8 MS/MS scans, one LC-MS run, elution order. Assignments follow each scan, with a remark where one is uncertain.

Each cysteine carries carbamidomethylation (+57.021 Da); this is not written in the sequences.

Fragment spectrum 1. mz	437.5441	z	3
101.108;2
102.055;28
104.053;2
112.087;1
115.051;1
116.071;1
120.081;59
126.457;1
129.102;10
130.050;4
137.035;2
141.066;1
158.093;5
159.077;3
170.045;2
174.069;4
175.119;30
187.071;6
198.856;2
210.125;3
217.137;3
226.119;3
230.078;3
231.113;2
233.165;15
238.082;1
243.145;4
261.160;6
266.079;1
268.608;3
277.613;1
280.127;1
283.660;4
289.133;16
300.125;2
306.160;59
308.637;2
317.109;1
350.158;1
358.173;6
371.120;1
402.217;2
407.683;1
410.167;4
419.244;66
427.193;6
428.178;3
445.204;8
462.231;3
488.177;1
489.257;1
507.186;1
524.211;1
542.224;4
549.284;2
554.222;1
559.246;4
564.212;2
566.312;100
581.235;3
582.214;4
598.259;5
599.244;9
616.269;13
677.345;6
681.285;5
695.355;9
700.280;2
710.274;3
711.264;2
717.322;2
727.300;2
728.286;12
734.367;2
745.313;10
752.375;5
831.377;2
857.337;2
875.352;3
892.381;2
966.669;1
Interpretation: KNDSNGEFIMR [confident, 99%]
Calculated mass: 1309.6085 Da
Matched intensity: 87%
Organism: Sordaria macrospora
Assigned peaks: y4 at 566.312, y3 at 419.244, y2 at 306.160, imm. F at 120.081, y1 at 175.119, imm. E at 102.055, y2-NH3 at 289.133, int FI-CO at 233.165, b6 at 616.269, b7-NH3 at 728.286, b7 at 745.313, b6-NH3 at 599.244, y5 at 695.355, b4 at 445.204, b3 at 358.173, b4-H2O at 427.193, int GE at 187.071, y5-H2O at 677.345, int FI at 261.160, b6-H2O at 598.259, y1-NH3 at 158.093, y6 at 752.375, b5 at 559.246, y4 2+ at 283.660, b5-NH3 at 542.224, b2 at 243.145, int ND at 230.078, b8-NH3 at 875.352, b2-NH3 at 226.119, int GE-CO at 159.077, b4-NH3 at 428.178, y3 2+ at 210.125, b6-NH3 2+ at 300.125, imm. M at 104.053, y3-NH3 at 402.217, a1 at 101.108, b8 at 892.381, y4-NH3 at 549.284, b7-H2O at 727.300, y6-H2O at 734.367, b6 2+ at 308.637, b5 2+ at 280.127, int NDS at 317.109, imm. R-NH3 at 112.087

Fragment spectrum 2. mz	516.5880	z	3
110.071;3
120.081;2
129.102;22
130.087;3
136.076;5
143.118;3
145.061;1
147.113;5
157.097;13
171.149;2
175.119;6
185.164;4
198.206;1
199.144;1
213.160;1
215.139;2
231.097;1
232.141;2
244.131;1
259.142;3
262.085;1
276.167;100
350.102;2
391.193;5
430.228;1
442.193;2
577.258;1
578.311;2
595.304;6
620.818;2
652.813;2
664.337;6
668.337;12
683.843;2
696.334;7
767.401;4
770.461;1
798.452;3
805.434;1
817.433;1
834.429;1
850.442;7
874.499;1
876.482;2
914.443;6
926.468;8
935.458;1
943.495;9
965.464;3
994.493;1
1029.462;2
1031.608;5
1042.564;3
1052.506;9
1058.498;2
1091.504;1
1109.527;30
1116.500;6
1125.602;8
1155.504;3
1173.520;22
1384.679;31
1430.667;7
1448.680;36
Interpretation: VGSDM[Oxidation]VPLRADDTR [confident, 99%]
Calculated mass: 1546.7410 Da
Matched intensity: 66%
Organism: Sordaria macrospora
Assigned peaks: y2 at 276.167, y13 at 1448.680, y13-CH4SO at 1384.679, a2 at 129.102, b2 at 157.097, int PLRADD at 668.337, y8 at 943.495, y10-CH4SO at 1125.602, y8-NH3 at 926.468, y12 2+ at 696.334, y13-H2O at 1430.667, y1 at 175.119, y10 2+ at 595.304, y12-CH4SO 2+ at 664.337, y3 at 391.193, y9 at 1042.564, y2-NH3 at 259.142, b5-CH4SO at 442.193, y11 2+ at 652.813, int SDM[Oxidation] at 350.102, y11-CH4SO 2+ at 620.818, int GS at 145.061, b3 at 244.131, y5 at 577.258

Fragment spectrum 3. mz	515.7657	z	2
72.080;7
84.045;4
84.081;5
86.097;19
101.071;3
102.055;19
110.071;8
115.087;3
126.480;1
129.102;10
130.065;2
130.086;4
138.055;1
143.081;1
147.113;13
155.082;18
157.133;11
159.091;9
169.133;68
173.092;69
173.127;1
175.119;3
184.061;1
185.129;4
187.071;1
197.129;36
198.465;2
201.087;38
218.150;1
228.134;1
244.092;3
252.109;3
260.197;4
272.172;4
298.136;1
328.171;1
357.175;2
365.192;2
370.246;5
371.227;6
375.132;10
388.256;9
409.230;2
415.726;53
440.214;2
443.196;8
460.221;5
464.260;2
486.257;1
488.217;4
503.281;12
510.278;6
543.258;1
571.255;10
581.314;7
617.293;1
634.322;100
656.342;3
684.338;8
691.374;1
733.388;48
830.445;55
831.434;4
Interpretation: AEPVMDQLK [confident, 99%]
Calculated mass: 1029.5165 Da
Matched intensity: 85%
Organism: Sordaria macrospora
Assigned peaks: y5 at 634.322, a2 at 173.092, int PV-CO at 169.133, y7 at 830.445, y7 2+ at 415.726, y6 at 733.388, b2 at 201.087, int PV at 197.129, imm. E at 102.055, imm. L/I at 86.097, y1 at 147.113, y4 at 503.281, int MDQ at 375.132, int PVMDQ at 571.255, y1-H2O at 129.102, y3 at 388.256, int PVMD at 443.196, int PVMDQL at 684.338, imm. V at 72.080, y3-NH3 at 371.227, y3-H2O at 370.246, imm. K-NH3 at 84.081, y1-NH3 at 130.086, y2 at 260.197, int MDQL at 488.217, imm. E-H2O at 84.045, imm. Q at 101.071, int DQ at 244.092, int DQL at 357.175, b3 at 298.136, y5-NH3 at 617.293, int PVM at 328.171, y4-NH3 at 486.257

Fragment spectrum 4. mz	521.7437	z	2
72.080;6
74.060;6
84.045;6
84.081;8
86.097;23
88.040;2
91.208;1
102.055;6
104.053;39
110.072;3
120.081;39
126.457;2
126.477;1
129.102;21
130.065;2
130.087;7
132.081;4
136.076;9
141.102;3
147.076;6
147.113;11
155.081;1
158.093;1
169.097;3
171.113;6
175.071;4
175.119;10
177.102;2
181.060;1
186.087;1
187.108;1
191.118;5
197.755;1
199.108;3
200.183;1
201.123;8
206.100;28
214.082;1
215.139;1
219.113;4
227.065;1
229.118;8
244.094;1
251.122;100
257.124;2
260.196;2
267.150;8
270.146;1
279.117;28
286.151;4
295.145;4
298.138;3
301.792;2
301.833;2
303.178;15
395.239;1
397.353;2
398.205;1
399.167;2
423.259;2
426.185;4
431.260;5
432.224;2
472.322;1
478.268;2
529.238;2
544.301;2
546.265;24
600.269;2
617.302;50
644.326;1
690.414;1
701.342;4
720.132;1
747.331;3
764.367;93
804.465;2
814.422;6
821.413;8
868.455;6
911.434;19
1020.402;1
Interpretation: MFAMRACR [possible, 45%]
Assigned peaks: a2 at 251.122, y6 at 764.367, imm. F at 120.081, imm. M at 104.053, b2 at 279.117, y7 at 911.434, y1 at 175.119, int FA-CO at 191.118, int FA at 219.113, y6-NH3 at 747.331, y1-NH3 at 158.093

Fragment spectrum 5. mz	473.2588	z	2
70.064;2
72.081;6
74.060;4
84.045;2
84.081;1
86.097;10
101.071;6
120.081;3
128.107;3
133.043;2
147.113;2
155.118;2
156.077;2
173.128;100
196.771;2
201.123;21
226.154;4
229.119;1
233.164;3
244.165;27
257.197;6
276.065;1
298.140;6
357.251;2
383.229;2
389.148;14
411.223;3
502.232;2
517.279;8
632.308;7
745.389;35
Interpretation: TVLDCLPK [confident, 99%]
Calculated mass: 944.5001 Da
Matched intensity: 88%
Organism: Sordaria macrospora
Assigned peaks: a2 at 173.128, y6 at 745.389, y2 at 244.165, b2 at 201.123, int LDC at 389.148, imm. L/I at 86.097, y4 at 517.279, y5 at 632.308, imm. V at 72.081, a1 at 74.060, y2-H2O at 226.154, b4-H2O at 411.223, y1 at 147.113, imm. P at 70.064, int LDCL at 502.232, y3 at 357.251, imm. C(cam) at 133.043, imm. K-NH3 at 84.081, int LD at 229.119, int DC at 276.065

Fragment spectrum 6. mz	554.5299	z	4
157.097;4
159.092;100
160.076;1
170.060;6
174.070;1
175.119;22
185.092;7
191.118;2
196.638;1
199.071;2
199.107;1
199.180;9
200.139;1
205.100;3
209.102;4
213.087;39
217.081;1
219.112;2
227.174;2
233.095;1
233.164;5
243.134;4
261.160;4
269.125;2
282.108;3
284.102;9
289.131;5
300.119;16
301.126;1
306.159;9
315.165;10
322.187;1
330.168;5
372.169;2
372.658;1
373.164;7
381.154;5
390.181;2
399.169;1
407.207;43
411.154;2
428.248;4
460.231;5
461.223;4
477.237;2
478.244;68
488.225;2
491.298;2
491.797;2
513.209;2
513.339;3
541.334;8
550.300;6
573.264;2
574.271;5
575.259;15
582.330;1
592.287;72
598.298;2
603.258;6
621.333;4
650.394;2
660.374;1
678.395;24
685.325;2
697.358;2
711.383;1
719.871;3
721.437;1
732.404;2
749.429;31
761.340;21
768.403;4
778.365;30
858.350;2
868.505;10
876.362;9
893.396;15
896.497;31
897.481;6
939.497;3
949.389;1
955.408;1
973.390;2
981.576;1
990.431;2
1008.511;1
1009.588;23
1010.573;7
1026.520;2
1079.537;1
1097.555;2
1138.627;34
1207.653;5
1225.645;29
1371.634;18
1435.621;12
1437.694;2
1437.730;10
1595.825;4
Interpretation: KADILHAFLESPDWNATMR [confident, 99%]
Calculated mass: 2214.0892 Da
Matched intensity: 84%
Organism: Sordaria macrospora
Assigned peaks: imm. W at 159.092, y5 at 592.287, y4 at 478.244, y3 at 407.207, int PD at 213.087, b10 at 1138.627, b7 at 749.429, b8 at 896.497, y6 at 778.365, b11 at 1225.645, b6 at 678.395, b9 at 1009.588, y1 at 175.119, y6-NH3 at 761.340, int SPD at 300.119, y7 at 893.396, y5-NH3 at 575.259, b13 at 1437.730, b3 at 315.165, a8 at 868.505, int IL-CO at 199.180, y7-NH3 at 876.362, y2 at 306.159, b5 at 541.334, int SP at 185.092, int LES at 330.168, y2-NH3 at 289.131, int FL-CO at 233.164, y4-H2O at 460.231, b11-H2O at 1207.653, y5-H2O at 574.271, b4 at 428.248, y4-NH3 at 461.223, int LE at 243.134, int SP-CO at 157.097, int HA at 209.102, int FL at 261.160, a5 at 513.339, int TM-CO at 205.100, int SPD-H2O at 282.108, int ES-H2O at 199.071, b7-NH3 at 732.404, int WNA at 372.169, int FLES at 477.237, y3-NH3 at 390.181, int AF at 219.112, int IL at 227.174, int PDWN at 513.209, a6 at 650.394, int AF-CO at 191.118, a7 at 721.437, b2 at 200.139, int LHA at 322.187, int ES at 217.081, int PDW at 399.169, int TM at 233.095

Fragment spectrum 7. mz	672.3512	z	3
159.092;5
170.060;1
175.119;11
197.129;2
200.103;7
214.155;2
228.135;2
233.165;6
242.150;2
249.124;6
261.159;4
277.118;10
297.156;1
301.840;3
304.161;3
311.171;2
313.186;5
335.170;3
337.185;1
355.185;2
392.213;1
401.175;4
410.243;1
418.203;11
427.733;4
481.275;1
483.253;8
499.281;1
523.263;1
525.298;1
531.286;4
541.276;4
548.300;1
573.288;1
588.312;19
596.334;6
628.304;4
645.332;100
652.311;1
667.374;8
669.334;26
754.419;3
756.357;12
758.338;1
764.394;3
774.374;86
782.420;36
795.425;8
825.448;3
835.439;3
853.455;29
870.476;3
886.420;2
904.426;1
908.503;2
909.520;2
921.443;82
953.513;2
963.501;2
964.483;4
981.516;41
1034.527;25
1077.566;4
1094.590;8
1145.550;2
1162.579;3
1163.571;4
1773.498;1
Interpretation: WPASVQLAQLFEGGLNER [confident, 99%]
Calculated mass: 2014.0272 Da
Matched intensity: 89%
Organism: Sordaria macrospora
Assigned peaks: y6 at 645.332, y7 at 774.374, y8 at 921.443, b9 at 981.516, b7 at 782.420, b8 at 853.455, b6 at 669.334, y9 at 1034.527, y5 at 588.312, y7-H2O at 756.357, y3 at 418.203, y1 at 175.119, int FE at 277.118, b10 at 1094.590, int PASVQ at 483.253, int AQ at 200.103, int FE-CO at 249.124, int LF-CO at 233.165, imm. W at 159.092, int QLA at 313.186, y3-NH3 at 401.175, int LF at 261.159, y4 at 531.286, b9-NH3 at 964.483, y6-NH3 at 628.304, b5 at 541.276, b10-NH3 at 1077.566, y2 at 304.161, b8-H2O at 835.439, a7 at 754.419, y10 at 1162.579, y10-NH3 at 1145.550, a9 at 953.513, int QL at 242.150, int QL-CO at 214.155, int VQ at 228.135, b9-H2O at 963.501, b6-NH3 at 652.311, y10-NH3 2+ at 573.288, b5-H2O at 523.263

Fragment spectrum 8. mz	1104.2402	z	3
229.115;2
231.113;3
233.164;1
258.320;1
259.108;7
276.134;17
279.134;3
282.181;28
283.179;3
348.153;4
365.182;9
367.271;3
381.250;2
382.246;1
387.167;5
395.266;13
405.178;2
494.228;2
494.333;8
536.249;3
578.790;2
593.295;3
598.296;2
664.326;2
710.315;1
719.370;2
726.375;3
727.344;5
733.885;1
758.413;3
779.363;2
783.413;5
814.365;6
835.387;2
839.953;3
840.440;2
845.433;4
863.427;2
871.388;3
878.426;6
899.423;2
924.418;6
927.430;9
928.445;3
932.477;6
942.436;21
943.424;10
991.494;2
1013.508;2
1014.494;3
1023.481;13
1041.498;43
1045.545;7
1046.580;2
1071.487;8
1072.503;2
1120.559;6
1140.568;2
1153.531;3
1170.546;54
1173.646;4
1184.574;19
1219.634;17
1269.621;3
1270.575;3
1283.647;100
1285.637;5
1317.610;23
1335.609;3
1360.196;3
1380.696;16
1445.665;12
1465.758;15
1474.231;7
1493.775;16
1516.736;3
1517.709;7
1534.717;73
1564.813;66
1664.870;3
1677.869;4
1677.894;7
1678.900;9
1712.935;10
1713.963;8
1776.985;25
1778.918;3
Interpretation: IFGPEM[Oxidation]HVSGIVPLALVPGKWEESGAVEFQA [probable, 90%]
Calculated mass: 3309.6744 Da
Matched intensity: 55%
Organism: Sordaria macrospora
Assigned peaks: b12 at 1283.647, y14 at 1534.717, b15 at 1564.813, int PLA at 282.181, b17 at 1776.985, b11 at 1184.574, int FQ at 276.134, b13 at 1380.696, b14 at 1493.775, int PLAL at 395.266, y3 at 365.182, b8 at 927.430, b16 iso1 at 1678.900, int PLALV at 494.333, b10 at 1071.487, b16 at 1677.894, y14-NH3 at 1517.709, int EFQ-H2O at 387.167, int PGKWEE at 727.344, y3-NH3 at 348.153, int PGK at 283.179, y5 at 593.295, b10 2+ at 536.249, y14-H2O at 1516.736, int PGKWE at 598.296, int EFQ at 405.178, y4 at 494.228, int VPLA at 381.250, y6 at 664.326, a2 at 233.164, int VPGK at 382.246

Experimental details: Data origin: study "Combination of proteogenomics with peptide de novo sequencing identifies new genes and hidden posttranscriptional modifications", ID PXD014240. Species: Sordaria macrospora. Experimental condition: strain: R19027 (wild type); genotype: wild type; genome: PRJNA391581; material: mycelium; time: 7 days; medium: BMM liquid medium; method: trypsin digestion, pH 8. Proteins were cut into peptides with trypsin.